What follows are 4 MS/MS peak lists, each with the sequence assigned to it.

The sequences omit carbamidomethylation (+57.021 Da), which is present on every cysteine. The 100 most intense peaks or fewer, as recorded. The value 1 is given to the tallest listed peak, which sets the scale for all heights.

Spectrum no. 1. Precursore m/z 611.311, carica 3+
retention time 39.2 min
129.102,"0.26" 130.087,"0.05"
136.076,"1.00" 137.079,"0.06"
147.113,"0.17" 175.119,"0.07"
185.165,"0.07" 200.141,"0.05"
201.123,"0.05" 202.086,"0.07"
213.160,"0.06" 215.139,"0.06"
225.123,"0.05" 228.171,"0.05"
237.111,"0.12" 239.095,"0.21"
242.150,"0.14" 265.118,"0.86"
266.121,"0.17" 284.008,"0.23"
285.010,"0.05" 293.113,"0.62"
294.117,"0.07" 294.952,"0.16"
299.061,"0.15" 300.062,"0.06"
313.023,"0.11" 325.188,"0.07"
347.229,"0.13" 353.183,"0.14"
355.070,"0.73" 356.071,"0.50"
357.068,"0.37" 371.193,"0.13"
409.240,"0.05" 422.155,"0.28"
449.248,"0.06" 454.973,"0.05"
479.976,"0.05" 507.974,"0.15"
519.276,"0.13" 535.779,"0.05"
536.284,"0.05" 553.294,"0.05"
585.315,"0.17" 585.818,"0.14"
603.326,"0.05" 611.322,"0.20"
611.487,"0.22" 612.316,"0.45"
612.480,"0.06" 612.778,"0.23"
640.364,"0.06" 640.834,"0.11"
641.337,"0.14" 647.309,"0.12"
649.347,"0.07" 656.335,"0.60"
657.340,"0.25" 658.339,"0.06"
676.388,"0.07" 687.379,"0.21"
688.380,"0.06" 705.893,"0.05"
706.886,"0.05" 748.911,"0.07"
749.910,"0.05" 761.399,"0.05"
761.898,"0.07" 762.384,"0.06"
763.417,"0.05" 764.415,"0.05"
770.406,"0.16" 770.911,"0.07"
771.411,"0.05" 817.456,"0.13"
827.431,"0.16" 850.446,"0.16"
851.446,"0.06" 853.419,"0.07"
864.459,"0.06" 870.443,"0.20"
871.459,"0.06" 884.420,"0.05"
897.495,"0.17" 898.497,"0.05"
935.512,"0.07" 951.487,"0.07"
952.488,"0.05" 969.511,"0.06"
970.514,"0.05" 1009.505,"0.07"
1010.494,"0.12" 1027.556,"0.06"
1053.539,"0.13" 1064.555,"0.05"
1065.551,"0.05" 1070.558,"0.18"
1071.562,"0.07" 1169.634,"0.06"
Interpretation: YEELQVTVGR(cit)HGDSLK
Estimated probability: 99%
Interpreted peaks:
- 136.076: immonium Y
- 265.118: a2
- 293.113: b2
- 656.335: y6
- 422.155: b3
- 129.102: y1-H2O
- 657.340: y6 13C
- 870.443: y8
- 1070.558: y10
- 585.315: y11^2
- 266.121: a2 13C
- 147.113: y1
- 770.406: y14^2
- 353.183: int(ELQ-H2O)
- 585.818: y11^2 13C
- 242.150: int(LQ)
- 641.337: y12-NH3^2 13C
- 371.193: int(ELQ)
- 519.276: y5
- 347.229: y3
- 1053.539: y10-NH3
- 640.834: y12-NH3^2
- 770.911: y14^2 13C
- 294.117: b2 13C
- 853.419: y8-NH3
- 761.898: y14-NH3^2
- 649.347: y12^2
- 1071.562: y10 13C
- 1169.634: y11
- 969.511: y9
- 658.339: y6 13C2
- 137.079: immonium Y 13C
- 201.123: int(VT)
- 771.411: y14^2 13C2
- 761.399: y14-H2O^2
- 705.893: y13^2
- 535.779: y10^2
- 536.284: y10^2 13C
- 970.514: y9 13C
- 130.087: y1-NH3

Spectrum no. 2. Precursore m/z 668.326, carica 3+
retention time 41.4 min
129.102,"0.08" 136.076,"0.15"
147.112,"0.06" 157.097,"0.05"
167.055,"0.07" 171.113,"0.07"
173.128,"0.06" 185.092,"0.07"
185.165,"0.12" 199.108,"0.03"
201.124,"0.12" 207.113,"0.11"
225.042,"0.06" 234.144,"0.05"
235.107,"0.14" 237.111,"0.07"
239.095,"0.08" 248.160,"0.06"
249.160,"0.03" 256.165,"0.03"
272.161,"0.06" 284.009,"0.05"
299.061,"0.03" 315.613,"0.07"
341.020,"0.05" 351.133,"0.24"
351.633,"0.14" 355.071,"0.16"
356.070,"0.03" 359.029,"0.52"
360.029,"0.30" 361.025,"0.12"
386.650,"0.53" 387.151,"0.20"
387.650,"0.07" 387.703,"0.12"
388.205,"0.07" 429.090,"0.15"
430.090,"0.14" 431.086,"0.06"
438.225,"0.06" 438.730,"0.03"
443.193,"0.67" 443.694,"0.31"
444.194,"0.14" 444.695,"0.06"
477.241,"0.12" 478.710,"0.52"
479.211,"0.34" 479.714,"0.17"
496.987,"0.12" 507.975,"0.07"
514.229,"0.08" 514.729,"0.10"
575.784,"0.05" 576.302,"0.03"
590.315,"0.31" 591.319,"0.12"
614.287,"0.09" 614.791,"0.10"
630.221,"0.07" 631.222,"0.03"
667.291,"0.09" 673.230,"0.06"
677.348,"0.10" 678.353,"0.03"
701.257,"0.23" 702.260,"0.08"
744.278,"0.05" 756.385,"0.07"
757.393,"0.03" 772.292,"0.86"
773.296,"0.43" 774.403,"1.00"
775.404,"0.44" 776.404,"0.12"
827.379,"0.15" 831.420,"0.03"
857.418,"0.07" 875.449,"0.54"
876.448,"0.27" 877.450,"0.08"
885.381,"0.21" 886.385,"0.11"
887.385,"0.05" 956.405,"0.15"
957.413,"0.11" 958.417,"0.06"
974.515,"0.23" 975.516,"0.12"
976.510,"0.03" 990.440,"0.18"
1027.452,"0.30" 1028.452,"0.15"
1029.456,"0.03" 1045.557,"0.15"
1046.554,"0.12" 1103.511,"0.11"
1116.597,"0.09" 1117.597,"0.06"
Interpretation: MDQEQAALAAVTPSPTSASK
Estimated probability: 90%
Interpreted peaks:
- 774.403: y8
- 875.449: y9
- 775.404: y8 13C
- 590.315: y6
- 876.448: y9 13C
- 974.515: y10
- 1045.557: y11
- 591.319: y6 13C
- 1046.554: y11 13C
- 975.516: y10 13C
- 387.703: y8^2
- 776.404: y8 13C2
- 677.348: y7
- 1116.597: y12
- 877.450: y9 13C2
- 129.102: y1-H2O
- 388.205: y8^2 13C
- 756.385: y8-H2O
- 438.225: y9^2
- 272.161: int(AVT)
- 147.112: y1
- 1117.597: y12 13C
- 234.144: y2
- 256.165: int(AAL)
- 678.353: y7 13C
- 438.730: y9^2 13C
- 757.393: y8-H2O 13C

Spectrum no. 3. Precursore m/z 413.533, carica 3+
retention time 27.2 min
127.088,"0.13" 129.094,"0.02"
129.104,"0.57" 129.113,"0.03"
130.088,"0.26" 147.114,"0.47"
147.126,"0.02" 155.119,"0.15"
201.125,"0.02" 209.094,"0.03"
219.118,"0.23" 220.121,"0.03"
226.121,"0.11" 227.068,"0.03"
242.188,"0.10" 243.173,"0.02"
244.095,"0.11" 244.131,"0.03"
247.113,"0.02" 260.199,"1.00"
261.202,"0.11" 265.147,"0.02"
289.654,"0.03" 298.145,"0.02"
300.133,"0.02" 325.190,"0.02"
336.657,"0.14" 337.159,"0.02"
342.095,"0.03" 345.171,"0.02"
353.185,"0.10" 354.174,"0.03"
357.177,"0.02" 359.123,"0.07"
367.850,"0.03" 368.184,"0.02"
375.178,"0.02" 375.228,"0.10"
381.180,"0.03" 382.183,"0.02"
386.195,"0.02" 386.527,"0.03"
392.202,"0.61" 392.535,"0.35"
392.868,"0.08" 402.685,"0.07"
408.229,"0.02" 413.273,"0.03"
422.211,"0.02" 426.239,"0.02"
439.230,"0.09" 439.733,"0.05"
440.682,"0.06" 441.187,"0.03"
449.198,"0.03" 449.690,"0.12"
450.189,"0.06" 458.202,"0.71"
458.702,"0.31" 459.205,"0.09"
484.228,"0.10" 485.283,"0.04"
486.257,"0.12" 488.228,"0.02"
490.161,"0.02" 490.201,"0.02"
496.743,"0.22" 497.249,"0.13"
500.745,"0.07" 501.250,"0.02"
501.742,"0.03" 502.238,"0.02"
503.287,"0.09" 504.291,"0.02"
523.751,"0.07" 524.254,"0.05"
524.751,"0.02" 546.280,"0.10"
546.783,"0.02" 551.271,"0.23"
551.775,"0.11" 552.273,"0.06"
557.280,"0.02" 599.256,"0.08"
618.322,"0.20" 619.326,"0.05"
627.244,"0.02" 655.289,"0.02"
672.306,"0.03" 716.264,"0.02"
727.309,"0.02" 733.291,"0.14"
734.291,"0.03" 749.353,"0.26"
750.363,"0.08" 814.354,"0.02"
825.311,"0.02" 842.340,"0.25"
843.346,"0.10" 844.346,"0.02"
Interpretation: M(ox)VDKMDQDLK
Estimated probability: 99%
Interpreted peaks:
- 260.199: y2
- 392.202: precursor-CH4SO^3
- 129.104: y1-H2O
- 147.114: y1
- 392.535: precursor-CH4SO^3 13C
- 130.088: y1-NH3
- 749.353: y6
- 219.118: a2
- 496.743: y8^2
- 497.249: y8^2 13C
- 486.257: y4-NH3
- 261.202: y2 13C
- 242.188: y2-H2O
- 546.280: y9^2
- 375.228: y3
- 439.230: y7^2
- 503.287: y4
- 392.868: precursor-CH4SO^3 13C2
- 750.363: y6 13C
- 359.123: int(DQD)
- 439.733: y7^2 13C
- 672.306: b6-CH4SO
- 220.121: a2 13C
- 546.783: y9^2 13C
- 504.291: y4 13C
- 243.173: y2-NH3
- 490.201: b8^2
- 375.178: y6^2
- 488.228: y8-NH3^2
- 357.177: int(QDL)
- 298.145: b3-CH4SO
- 247.113: b2
- 426.239: b4-CH4SO
- 557.280: b5-CH4SO

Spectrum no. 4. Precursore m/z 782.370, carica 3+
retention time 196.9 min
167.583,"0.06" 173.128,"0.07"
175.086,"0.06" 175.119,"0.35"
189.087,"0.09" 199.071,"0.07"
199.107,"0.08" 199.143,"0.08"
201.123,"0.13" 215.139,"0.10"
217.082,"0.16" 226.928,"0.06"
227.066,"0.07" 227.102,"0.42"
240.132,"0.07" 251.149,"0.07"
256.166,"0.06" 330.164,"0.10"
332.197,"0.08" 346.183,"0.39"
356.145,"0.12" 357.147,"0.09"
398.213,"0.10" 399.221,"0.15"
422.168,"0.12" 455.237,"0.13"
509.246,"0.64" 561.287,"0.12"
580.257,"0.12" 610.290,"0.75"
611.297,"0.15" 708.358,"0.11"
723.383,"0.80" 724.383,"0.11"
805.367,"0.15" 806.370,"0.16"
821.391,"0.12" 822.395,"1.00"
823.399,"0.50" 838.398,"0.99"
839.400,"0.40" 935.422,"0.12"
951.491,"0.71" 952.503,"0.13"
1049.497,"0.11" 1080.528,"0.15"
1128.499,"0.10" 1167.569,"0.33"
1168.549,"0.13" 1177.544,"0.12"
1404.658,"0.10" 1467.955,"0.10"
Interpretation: KPGMFFNPEESELDLTYGNR picked at isotope +1
Estimated probability: 90%
Interpreted peaks:
- 822.395: b7
- 838.398: y7
- 723.383: y6
- 610.290: y5
- 951.491: y8
- 509.246: y4
- 823.399: b7 13C
- 227.102: int(PE)
- 839.400: y7 13C
- 346.183: y3
- 175.119: y1
- 1167.569: y10
- 217.082: int(ES)
- 806.370: b7-NH3 13C
- 611.297: y5 13C
- 805.367: b7-NH3
- 1080.528: y9
- 1177.544: b10
- 580.257: b10-H2O^2
- 356.145: int(PEE)
- 561.287: b5
- 821.391: y7-NH3
- 708.358: b6
- 724.383: y6 13C
- 215.139: int(LT)
- 330.164: int(SEL)
- 189.087: int(ES-CO)
- 199.107: int(PE-CO)
- 199.071: int(ES-H2O)

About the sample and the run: Organism: Homo sapiens. The digest was prepared with trypsin. Tandem mass spectra were obtained by HCD.